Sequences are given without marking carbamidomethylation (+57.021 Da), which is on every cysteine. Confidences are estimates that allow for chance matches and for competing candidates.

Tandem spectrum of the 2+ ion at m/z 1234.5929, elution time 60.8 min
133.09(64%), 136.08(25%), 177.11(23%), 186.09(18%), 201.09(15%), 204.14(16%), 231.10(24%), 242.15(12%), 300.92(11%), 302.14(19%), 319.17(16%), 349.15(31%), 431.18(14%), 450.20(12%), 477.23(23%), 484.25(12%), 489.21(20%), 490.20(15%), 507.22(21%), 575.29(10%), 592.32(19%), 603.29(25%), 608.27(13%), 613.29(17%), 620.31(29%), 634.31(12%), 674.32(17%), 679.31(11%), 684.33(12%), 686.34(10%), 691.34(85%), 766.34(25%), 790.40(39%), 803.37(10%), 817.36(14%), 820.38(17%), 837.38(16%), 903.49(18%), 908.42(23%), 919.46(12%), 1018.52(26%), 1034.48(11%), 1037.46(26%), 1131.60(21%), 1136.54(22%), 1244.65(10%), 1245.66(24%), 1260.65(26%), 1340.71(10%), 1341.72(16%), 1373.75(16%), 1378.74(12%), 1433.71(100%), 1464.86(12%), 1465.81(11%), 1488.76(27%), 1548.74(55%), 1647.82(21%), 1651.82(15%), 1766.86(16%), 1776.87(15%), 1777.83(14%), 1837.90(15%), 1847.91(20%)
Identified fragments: y2 204.14; y3 319.17; y6 634.31; y7 691.34; y8 790.40; y9 903.49; y10 1018.52; y11 1131.60; y12 1260.65; y13 1373.75; y14 1488.76; y15 1651.82; y16 1766.86; y17 1837.90; y17²⁺ 919.46; b2 231.10; b3 302.14; b4 431.18; b8 817.36; b6-H2O 613.29; b7-H2O 684.33; Y immonium 136.08
Putative peptide: TEAESLADYDIELDIVGSDIDGK - probable, 90%
Mods: none; Mass error: +9.0 ppm; Explained intensity: 35%; Bonds covered: 17 of 22; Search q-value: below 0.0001; Source protein: Class I SAM-dependent RNA methyltransferase (MX635_11440, A0A2R8A113); Species: Carnobacterium divergens
Apparently also in the isolation window: NAYTGIAEVDPSLVEAASAMGMNR, 2+, precursor 1234.08. Ions: b2 186.09; b3 349.15; b4 450.20; y4 477.23; b5 507.22; y5 608.27; b6 620.31; y6 679.31; y7 766.34; y8 837.38; y9 908.42; y10 1037.46; y11 1136.54; y14 1433.71; y15 1548.74

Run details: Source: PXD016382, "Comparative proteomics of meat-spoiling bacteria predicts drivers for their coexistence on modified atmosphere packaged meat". Experimental condition: material: bacterial cells; medium: meat simulation medium; time: exponential growth phase. Proteins were subjected to digestion with trypsin. MS/MS on Q Exactive HF-X, fragmentation by HCD.